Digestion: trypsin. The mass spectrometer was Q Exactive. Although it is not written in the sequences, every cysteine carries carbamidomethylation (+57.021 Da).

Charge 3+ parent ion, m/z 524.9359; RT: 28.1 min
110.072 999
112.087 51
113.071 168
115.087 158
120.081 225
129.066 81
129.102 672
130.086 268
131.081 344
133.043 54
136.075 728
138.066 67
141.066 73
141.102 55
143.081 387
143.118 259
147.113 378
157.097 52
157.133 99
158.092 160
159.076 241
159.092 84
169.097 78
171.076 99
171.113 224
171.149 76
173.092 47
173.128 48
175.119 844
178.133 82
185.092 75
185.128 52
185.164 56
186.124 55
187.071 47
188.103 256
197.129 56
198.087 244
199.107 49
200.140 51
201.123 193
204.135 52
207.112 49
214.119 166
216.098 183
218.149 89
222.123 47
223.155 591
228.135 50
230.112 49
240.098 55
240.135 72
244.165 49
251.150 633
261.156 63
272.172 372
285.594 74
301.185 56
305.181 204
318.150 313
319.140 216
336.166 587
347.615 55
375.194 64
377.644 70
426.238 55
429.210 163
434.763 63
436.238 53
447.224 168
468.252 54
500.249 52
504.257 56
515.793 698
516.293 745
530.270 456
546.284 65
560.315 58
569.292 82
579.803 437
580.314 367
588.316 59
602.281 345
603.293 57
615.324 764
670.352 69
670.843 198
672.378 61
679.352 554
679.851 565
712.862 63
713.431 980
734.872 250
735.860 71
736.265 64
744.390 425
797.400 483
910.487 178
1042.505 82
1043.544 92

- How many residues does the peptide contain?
  Peptide length = 15 residues.

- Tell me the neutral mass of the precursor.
  First m/z − 1.00728, then × 3: 1571.786 Da.

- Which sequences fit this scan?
  #1 NTQAVGMIRPGSGER [firm]

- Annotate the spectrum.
  y1	175.119
y6	602.281
y8²⁺	436.238
y10²⁺	530.270
y11²⁺	579.803
y12²⁺	615.324
y13²⁺	679.352
b2	216.098
y1-NH3	158.092
y10-NH3	1042.505
y13-H2O²⁺	670.352
y13-NH3²⁺	670.843
b2-H2O	198.087
b8-H2O	797.400
a2	188.103
int. AVG	228.135
imm. R-NH3	112.087
y13²⁺ isotope	679.851